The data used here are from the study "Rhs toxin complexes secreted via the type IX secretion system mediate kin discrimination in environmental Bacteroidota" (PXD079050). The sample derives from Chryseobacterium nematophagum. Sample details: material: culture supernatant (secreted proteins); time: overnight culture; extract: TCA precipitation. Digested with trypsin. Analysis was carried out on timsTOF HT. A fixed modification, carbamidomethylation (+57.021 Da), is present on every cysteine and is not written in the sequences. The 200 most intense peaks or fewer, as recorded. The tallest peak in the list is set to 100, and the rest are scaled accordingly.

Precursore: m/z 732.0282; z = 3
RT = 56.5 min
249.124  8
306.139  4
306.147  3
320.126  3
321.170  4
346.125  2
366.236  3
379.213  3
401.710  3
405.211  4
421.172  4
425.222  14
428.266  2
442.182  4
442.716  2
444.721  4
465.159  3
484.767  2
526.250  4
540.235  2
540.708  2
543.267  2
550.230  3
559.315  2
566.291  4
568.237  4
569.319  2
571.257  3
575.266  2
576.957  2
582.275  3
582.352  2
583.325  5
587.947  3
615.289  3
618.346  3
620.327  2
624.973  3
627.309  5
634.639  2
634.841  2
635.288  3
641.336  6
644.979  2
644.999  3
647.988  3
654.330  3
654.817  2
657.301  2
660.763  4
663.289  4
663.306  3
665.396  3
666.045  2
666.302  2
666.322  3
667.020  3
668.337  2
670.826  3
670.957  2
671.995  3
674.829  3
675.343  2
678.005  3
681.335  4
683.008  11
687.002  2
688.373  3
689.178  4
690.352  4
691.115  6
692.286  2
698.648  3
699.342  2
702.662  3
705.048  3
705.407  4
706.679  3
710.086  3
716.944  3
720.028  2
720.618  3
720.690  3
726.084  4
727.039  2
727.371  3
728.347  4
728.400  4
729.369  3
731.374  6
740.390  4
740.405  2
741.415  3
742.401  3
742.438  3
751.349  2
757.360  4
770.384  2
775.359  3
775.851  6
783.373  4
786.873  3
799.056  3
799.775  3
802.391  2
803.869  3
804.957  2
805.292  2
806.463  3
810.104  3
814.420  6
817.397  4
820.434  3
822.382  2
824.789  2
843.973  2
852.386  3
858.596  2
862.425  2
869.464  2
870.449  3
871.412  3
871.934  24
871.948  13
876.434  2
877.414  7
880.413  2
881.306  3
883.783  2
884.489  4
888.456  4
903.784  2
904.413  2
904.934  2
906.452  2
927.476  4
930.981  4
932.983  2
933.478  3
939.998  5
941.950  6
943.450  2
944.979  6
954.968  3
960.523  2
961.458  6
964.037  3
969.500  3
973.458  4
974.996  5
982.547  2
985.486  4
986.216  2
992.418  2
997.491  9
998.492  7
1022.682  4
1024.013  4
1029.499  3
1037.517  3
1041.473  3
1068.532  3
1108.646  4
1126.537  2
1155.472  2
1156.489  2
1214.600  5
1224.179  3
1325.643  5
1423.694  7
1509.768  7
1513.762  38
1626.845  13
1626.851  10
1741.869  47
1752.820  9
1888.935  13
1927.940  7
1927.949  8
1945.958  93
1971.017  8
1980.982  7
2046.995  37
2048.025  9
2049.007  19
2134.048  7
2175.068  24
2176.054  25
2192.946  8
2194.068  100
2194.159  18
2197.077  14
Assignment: FTGFDITGKTEQELFDFAK
Match confidence: 0.99
Calculated monoisotopic mass: 2193.0630 Da | Precursor error: -0.1 ppm | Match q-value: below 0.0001 | Species: Chryseobacterium nematophagum | Observed mass: 2193.063 Da
Identified fragments:
2194.068: parent
1945.958: y(17)
1741.869: y(15)
1513.762: y(13)
2046.995: y(18)
1626.845: y(14)
1888.935: y(16)
683.008: y(18)+++
997.491: y(8)
249.124: b(2)
998.492: y(8) isotope
1927.940: y(17)-H2O
944.979: y(16)++
627.309: y(5)
1325.643: b(12)
681.335: b(6)
568.237: b(5)
740.390: y(6)
1024.013: y(18)++
526.250: b(10)-NH3++
421.172: TGFD internal
550.230: b(5)-H2O
663.306: b(6)-H2O
654.330: b(12)-H2O++
306.147: b(3)
1068.532: b(10)
320.126: GFD internal
862.425: y(15)-H2O++
654.817: b(12)-NH3++
1126.537: y(9)